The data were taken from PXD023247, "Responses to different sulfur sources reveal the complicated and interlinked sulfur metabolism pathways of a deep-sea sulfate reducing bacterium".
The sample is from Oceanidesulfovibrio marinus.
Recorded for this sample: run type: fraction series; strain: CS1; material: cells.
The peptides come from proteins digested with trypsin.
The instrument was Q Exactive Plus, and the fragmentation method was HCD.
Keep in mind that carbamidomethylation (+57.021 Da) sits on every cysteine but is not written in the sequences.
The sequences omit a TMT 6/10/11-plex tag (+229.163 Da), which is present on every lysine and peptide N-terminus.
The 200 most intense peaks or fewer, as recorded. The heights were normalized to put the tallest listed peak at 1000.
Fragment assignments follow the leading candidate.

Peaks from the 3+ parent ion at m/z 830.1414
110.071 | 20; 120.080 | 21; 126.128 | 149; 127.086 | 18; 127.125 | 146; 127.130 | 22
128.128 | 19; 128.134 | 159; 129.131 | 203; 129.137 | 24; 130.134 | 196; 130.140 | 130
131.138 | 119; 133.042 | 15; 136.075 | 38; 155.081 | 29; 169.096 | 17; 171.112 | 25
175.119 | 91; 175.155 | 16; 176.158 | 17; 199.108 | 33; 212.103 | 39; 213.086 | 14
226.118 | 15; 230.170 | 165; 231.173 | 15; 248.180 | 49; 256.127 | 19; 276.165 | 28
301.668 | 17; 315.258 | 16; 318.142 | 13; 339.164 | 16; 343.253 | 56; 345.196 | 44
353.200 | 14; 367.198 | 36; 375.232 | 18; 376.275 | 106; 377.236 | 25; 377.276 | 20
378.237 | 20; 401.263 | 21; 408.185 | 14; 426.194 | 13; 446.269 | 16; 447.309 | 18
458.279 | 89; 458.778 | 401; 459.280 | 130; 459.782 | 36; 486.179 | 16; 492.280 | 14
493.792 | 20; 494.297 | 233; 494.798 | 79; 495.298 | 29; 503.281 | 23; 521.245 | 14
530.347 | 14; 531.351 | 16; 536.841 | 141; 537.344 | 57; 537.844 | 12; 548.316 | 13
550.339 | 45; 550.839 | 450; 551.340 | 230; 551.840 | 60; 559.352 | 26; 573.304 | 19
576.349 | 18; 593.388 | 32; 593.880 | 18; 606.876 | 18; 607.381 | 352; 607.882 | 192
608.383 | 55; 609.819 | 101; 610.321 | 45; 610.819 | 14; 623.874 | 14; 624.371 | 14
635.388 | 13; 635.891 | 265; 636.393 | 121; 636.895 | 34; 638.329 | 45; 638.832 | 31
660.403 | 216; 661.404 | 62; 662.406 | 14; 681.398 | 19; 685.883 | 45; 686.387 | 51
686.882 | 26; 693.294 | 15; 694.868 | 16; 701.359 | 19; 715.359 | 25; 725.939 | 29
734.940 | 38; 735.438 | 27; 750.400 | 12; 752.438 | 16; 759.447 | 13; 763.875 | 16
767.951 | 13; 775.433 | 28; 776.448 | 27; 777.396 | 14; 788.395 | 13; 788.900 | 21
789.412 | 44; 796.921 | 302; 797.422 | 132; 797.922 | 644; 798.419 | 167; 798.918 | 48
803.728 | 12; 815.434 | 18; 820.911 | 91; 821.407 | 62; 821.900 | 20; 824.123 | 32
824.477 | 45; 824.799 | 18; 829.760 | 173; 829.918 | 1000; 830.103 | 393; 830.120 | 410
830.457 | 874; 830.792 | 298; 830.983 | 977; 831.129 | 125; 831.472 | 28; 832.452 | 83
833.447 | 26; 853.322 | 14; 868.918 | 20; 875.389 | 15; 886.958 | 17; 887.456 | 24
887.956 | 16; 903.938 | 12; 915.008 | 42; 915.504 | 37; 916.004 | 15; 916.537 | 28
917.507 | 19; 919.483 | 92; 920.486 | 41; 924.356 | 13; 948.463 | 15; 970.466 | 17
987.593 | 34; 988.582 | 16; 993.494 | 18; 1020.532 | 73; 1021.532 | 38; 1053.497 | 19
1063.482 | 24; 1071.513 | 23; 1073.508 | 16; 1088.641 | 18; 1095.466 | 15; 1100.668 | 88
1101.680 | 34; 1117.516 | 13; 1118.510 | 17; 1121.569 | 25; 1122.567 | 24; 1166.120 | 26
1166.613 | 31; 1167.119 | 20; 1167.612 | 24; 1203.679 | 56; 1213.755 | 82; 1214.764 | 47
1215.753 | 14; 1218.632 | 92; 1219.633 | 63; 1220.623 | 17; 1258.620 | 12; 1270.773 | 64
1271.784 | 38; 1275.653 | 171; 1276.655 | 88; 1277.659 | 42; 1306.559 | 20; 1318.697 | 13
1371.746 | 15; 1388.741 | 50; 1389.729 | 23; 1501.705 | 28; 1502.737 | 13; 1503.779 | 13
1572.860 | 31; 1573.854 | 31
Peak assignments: 175.119 y1 +R | 276.165 y2 +T | 375.232 y3 +V | 446.269 y4 +A | 559.352 y5 +L | 660.403 y6 +T | 775.433 y7 +N[Deamidated] | 832.452 y8 +G | 919.483 y9 +S | 1020.532 y10 +T | 1121.569 y11 +T | 1218.632 y12 +P | 609.819 y12²⁺ | 1275.653 y13 +G | 638.329 y13²⁺ | 1388.741 y14 +I | 694.868 y14²⁺ | 1572.860 y16 +AI | 345.196 b1 +D | 401.263 b3²⁺ +KV | 458.778 b4²⁺ +D | 987.593 b5 +A | 494.297 b5²⁺ | 1100.668 b6 +I | 550.839 b6²⁺ | 1213.755 b7 +I | 607.381 b7²⁺ | 1270.773 b8 +G | 635.891 b8²⁺ | 734.940 b10²⁺ +PT | 915.008 b14²⁺ | 815.434 y8-NH3 | 1258.620 y13-NH3 | 725.939 b10-H2O²⁺ | 127.086 GP-CO internal | 155.081 GP internal | 171.112 IG internal | 199.108 PT internal | 256.127 GPT internal | 230.170 intact tag | 126.128 reporter ion | 127.125 reporter ion | 127.130 reporter ion | 128.128 reporter ion | 128.134 reporter ion | 129.131 reporter ion | 129.137 reporter ion | 130.134 reporter ion | 130.140 reporter ion | 131.138 reporter ion | 231.173 intact tag M+1 | 459.280 b4²⁺ M+1 | 459.782 b4²⁺ M+2 | 494.798 b5²⁺ M+1 | 495.298 b5²⁺ M+2 | 551.340 b6²⁺ M+1 | 551.840 b6²⁺ M+2 | 607.882 b7²⁺ M+1 | 608.383 b7²⁺ M+2 | 610.321 y12²⁺ M+1 | 610.819 y12²⁺ M+2 | 636.393 b8²⁺ M+1 | 636.895 b8²⁺ M+2 | 638.832 y13²⁺ M+1 | 661.404 y6 M+1 | 662.406 y6 M+2 | 735.438 b10²⁺ M+1 | 915.504 b14²⁺ M+1 | 916.004 b14²⁺ M+2 | 920.486 y9 M+1 | 1021.532 y10 M+1 | 1101.680 b6 M+1 | 1122.567 y11 M+1 | 1214.764 b7 M+1 | 1219.633 y12 M+1 | 1271.784 b8 M+1 | 1276.655 y13 M+1 | 1277.659 y13 M+2 | 1573.854 y16 M+1
Top hit: DKVDAIIGPTTSGN[Deamidated]TLAVTR, very strong, 99%
Calculated mass: 2487.3950 Da | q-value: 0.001 | Precursor neutral mass: 2487.402 Da | Order not fixed by the main ion series: K2-V3